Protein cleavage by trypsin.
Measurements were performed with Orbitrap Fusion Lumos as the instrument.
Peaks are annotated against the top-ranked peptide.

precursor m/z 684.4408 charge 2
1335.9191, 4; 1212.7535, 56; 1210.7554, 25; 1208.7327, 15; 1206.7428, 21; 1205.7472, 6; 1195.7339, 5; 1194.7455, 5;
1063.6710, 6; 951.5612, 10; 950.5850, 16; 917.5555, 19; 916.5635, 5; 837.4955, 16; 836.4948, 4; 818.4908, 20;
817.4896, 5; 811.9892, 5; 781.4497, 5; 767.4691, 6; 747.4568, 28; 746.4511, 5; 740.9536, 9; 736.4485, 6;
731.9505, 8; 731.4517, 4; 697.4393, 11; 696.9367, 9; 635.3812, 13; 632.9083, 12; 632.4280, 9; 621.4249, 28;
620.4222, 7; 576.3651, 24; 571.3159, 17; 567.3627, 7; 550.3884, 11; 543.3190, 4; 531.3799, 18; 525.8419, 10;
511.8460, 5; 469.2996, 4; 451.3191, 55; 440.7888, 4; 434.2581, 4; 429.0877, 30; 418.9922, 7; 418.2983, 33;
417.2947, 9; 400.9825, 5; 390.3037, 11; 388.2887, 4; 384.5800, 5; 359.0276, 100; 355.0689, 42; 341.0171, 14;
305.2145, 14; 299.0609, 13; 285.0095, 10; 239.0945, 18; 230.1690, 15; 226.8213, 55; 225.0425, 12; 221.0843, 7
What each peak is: [(305.2145, "whole tag"), (390.3037, "a1"), (418.2983, "b1"), (451.3191, "y1"), (531.3799, "b2"), (550.3884, "y2"), (621.4249, "y3"), (632.4280, "b3"), (736.4485, "y4"), (747.4568, "b4"), (818.4908, "b5"), (837.4955, "y5"), (917.5555, "b6"), (950.5850, "y6")]
Peptide: (tmtpro)-LLTDAVK(tmtpro), 99%
Modifications: a TMTpro tag on the N-terminus and a TMTpro tag on K7 | Chemical formula: C50[13C]14H112N10[15N]4O17 | Precursor mass error: -0.8 ppm | Share of listed intensity explained: 29% | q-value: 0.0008 | Neutral mass: 1366.867 Da | Order not shown by the fragments: none